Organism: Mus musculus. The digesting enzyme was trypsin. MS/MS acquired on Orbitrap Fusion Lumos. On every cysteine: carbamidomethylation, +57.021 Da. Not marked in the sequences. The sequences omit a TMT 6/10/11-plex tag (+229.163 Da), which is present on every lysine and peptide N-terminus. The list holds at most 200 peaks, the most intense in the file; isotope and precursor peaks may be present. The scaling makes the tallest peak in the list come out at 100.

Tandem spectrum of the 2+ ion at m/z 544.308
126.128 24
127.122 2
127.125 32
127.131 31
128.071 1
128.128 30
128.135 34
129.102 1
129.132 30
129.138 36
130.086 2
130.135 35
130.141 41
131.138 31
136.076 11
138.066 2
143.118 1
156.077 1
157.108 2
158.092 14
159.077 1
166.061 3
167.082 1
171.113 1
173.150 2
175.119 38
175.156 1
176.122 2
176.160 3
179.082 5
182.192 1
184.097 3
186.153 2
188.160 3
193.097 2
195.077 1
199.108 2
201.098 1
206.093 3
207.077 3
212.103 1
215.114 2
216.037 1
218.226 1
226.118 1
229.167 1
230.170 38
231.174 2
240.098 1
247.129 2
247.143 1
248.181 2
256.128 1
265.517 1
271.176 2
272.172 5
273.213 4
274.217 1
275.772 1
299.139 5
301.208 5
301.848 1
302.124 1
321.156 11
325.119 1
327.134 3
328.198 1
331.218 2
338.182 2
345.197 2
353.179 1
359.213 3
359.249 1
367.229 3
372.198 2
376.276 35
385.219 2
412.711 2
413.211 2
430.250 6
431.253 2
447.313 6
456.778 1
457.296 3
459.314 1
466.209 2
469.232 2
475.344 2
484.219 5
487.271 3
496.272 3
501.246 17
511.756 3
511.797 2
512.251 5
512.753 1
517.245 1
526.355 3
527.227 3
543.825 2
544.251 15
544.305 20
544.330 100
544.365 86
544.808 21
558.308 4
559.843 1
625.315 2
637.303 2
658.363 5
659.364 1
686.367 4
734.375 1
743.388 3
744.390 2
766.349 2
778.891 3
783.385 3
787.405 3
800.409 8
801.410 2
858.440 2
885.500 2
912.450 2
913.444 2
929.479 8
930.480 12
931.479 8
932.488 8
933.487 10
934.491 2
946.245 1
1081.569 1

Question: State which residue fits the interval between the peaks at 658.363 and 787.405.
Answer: The gap amounts to 129.042; the matching residue is glutamate (E) at residue mass 129.043.

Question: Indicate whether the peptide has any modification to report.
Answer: Nope.

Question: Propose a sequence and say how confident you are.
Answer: AEQQGGLR, probability 99%

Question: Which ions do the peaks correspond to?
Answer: 126.13 [tag reporter], 127.12 [tag reporter], 127.13 [tag reporter], 127.13 [tag reporter], 128.13 [tag reporter], 128.14 [tag reporter], 129.13 [tag reporter], 129.14 [tag reporter], 130.14 [tag reporter], 130.14 [tag reporter], 131.14 [tag reporter], 157.11 [y1-H2O], 158.09 [y1-NH3], 175.12 [y1], 176.12 [y1 iso1], 230.17 [tag ion], 231.17 [tag ion iso1], 271.18 [y2-NH3], 273.21 [a1], 274.22 [a1 iso1], 301.21 [b1], 328.20 [y3-NH3], 385.22 [y4-NH3], 430.25 [b2], 431.25 [b2 iso1], 544.31 [parent^2], 544.81 [parent^2 iso1], 558.31 [b3], 658.36 [y6], 659.36 [y6 iso1], 686.37 [b4], 743.39 [b5], 744.39 [b5 iso1], 783.39 [b6-NH3], 787.41 [y7], 800.41 [b6], 801.41 [b6 iso1]

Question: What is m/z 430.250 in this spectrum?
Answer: The peak at m/z 430.250 is b2: the first 2 residues (AE), charge 1+.